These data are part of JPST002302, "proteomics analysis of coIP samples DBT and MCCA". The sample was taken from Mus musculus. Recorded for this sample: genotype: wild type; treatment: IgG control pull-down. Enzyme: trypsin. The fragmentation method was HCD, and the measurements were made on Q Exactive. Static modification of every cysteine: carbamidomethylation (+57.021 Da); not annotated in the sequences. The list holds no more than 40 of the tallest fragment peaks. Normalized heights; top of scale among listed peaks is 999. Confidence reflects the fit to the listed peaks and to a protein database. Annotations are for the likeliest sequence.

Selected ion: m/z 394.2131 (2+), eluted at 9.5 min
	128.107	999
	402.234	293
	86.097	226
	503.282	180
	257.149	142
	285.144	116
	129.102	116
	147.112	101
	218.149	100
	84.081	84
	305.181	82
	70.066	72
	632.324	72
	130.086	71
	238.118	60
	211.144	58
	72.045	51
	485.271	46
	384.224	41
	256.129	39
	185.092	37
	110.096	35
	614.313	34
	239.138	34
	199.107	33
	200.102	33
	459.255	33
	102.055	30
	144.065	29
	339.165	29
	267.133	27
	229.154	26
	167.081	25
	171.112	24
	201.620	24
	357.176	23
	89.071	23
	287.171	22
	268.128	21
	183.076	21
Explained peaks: [(147.112, "y1+ +K"), (218.149, "y2+ +A"), (305.181, "y3+ +S"), (402.234, "y4+ +P"), (201.620, "y4++"), (503.282, "y5+ +T"), (632.324, "y6+ +E"), (285.144, "b2+ +(+42.01)-LE"), (129.102, "y1-H2O+"), (130.086, "y1-NH3+"), (287.171, "y3-H2O+"), (384.224, "y4-H2O+"), (485.271, "y5-H2O+"), (614.313, "y6-H2O+"), (267.133, "b2-H2O+"), (128.107, "a1+"), (257.149, "a2+"), (167.081, "int. PS-H2O"), (171.112, "int. TP-CO"), (185.092, "int. PS"), (199.107, "int. TP"), (238.118, "int. PSA-H2O"), (256.129, "int. PSA"), (357.176, "int. TPSA"), (70.066, "P immonium"), (84.081, "K-NH3 immonium"), (86.097, "L/I immonium"), (102.055, "E immonium")]
Peptide matches:
- (+42.01)-LETPSAK (probable)
PTMs: acetylation on the N-terminus
Precursor mass error: -0.9 ppm
Intensity explained: 89%
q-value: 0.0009
Protein: Long-chain specific acyl-CoA dehydrogenase, mitochondrial (Acadl, P51174)
Order not shown by the fragments: none